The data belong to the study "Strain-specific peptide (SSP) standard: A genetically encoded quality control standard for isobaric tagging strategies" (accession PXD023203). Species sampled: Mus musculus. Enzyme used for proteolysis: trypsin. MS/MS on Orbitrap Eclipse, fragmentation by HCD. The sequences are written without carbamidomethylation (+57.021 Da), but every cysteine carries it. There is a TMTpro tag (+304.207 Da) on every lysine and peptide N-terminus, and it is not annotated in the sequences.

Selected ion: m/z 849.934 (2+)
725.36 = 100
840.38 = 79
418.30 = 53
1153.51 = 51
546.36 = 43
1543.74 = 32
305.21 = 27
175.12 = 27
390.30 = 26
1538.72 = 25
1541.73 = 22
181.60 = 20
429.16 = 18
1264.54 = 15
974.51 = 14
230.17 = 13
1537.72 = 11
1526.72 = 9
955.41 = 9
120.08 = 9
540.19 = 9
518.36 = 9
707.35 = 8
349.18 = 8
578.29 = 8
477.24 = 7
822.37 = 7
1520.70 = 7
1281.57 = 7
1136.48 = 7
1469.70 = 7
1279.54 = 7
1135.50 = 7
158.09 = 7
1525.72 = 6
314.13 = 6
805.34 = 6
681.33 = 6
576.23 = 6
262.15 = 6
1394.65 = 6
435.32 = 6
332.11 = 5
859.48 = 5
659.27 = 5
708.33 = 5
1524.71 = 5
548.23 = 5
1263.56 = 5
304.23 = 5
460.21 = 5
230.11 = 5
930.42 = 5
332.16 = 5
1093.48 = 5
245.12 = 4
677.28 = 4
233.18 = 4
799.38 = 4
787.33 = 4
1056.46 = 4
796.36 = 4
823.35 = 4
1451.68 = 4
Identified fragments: 725.36 [y6] | 840.38 [y7] | 418.30 [b1] | 1153.51 [y10] | 546.36 [b2] | 305.21 [whole tag] | 175.12 [y1] | 390.30 [a1] | 429.16 [internal PTDD] | 1264.54 [y11-NH3] | 974.51 [b6] | 955.41 [y8] | 120.08 [immonium F] | 518.36 [a2] | 707.35 [y6-H2O] | 349.18 [y3] | 578.29 [y5] | 477.24 [y4] | 822.37 [y7-H2O] | 1281.57 [y11] | 1136.48 [y10-NH3] | 1135.50 [y10-H2O] | 158.09 [y1-NH3] | 314.13 [internal PTD] | 576.23 [internal PTDDF] | 262.15 [y2] | 332.11 [internal TDD] | 859.48 [b5] | 708.33 [y6-NH3] | 1263.56 [y11-H2O] | 460.21 [y4-NH3] | 230.11 [internal TQ] | 332.16 [y3-NH3] | 245.12 [y2-NH3] | 677.28 [internal PTDDFT] | 1056.46 [y9] | 823.35 [y7-NH3]
What it could be: {"LQPTDDFTQSSR": "99%"}
Modifications: only the fixed ones; Elemental formula: C66[13C]7H116N18[15N]2O26; Matched intensity: 72%; Cleavages seen: 11 of 11; Protein match: Phenazine biosynthesis-like domain-containing protein 2 (Pbld2, Q9CXN7); Protein positions: 53-64; Neutral mass: 1697.853 Da; Stretches of unproven order: none
Probably mixed in: DYSEMYVTCAR [z=2] - 799.38 [b4] | 930.42 [b5] | 1093.48 [b6] | 1279.54 [y10]